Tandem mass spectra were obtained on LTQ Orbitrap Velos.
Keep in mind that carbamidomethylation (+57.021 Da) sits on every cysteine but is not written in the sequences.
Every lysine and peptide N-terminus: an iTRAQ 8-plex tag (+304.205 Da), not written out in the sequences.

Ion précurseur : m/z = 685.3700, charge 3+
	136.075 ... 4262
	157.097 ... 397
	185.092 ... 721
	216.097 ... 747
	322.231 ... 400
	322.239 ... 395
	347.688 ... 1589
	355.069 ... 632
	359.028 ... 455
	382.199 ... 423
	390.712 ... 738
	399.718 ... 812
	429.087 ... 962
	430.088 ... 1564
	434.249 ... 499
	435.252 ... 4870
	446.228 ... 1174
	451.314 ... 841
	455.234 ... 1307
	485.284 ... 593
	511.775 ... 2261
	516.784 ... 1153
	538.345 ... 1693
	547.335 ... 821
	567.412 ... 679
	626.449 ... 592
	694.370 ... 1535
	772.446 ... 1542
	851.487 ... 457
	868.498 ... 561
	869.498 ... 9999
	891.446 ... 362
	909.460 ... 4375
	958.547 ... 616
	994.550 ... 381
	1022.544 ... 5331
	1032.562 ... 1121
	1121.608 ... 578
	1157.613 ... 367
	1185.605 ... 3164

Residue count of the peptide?
Residue count: 12.

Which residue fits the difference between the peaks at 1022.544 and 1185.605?
Spacing 163.061 -> tyrosine (Y), residue mass 163.063.

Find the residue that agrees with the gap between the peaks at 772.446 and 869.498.
The gap comes to 97.052. The residue that fits is proline (P), residue mass 97.053.

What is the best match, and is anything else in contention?
ELM[Oxidation]SQLYPSFSK
Conf.: confident, 99%
Also possible: none found

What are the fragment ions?
immonium Y (136.075), internal PS-CO (157.097), internal PS (185.092), internal SQ (216.097), b(1) (434.249), y(5)^2 (435.252), y(1) (451.314), y(6)^2 (516.784), y(2) (538.345), b(2) (547.335), b(3) (694.370), y(4) (772.446), y(5)-H2O (851.487), y(5) (869.498), b(5)-H2O (891.446), b(5) (909.460), b(6)-CH4SO (958.547), a(6) (994.550), b(6) (1022.544), y(6) (1032.562), b(7)-CH4SO (1121.608), a(7) (1157.613), b(7) (1185.605)

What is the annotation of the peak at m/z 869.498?
For m/z 869.498, the assignment is y(5): the last 5 residues (PSFSK), charge 1+.

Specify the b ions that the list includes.
b1, b2, b3, b5, b6 and b7.